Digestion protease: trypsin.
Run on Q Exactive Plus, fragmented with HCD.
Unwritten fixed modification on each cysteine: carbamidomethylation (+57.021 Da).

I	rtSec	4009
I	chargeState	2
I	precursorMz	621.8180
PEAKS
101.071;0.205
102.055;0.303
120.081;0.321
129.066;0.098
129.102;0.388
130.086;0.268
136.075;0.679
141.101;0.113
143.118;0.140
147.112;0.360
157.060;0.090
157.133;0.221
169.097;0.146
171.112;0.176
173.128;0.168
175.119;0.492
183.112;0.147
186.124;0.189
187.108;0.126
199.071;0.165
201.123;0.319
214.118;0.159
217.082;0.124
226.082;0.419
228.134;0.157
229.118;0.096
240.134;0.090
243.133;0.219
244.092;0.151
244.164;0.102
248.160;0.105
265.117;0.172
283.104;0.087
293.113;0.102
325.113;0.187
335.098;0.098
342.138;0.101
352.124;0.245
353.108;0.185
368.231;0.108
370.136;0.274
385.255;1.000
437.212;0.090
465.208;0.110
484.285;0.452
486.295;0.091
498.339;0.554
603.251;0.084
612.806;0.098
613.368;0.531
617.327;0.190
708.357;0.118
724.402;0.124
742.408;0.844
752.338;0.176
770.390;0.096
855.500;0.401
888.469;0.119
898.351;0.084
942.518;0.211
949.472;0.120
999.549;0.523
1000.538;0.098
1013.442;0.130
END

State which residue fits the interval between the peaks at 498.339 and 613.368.
A gap of 115.029 fits aspartate (D), residue mass 115.027.

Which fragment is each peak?
y1 = 175.119 | y3 = 385.255 | y4 = 498.339 | y5 = 613.368 | y6 = 742.408 | y8 = 942.518 | y9 = 999.549 | b2 = 244.092 | y3-NH3 = 368.231 | y6-H2O = 724.402 | b2-H2O = 226.082 | b3-H2O = 283.104 | b4-H2O = 370.136 | a1 = 102.055 | internal SL-CO = 173.128 | internal SL-H2O = 183.112 | internal SL = 201.123 | internal DI = 229.118 | internal LE = 243.133

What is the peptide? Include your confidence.
ENGSLEDIPLR
Estimated probability: 0.99

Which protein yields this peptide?
Sugar phosphate transporter domain-containing protein (AXG93_698s1230, A0A176VER3), residues 203 to 213; the same sequence is also encoded elsewhere (other genes: 1).

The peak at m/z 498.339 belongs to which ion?
It is y4 at m/z 498.339: the last 4 residues (IPLR), charge 1+.

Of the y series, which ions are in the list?
y1, y3, y4, y5, y6, y8 and y9.

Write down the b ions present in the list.
b2.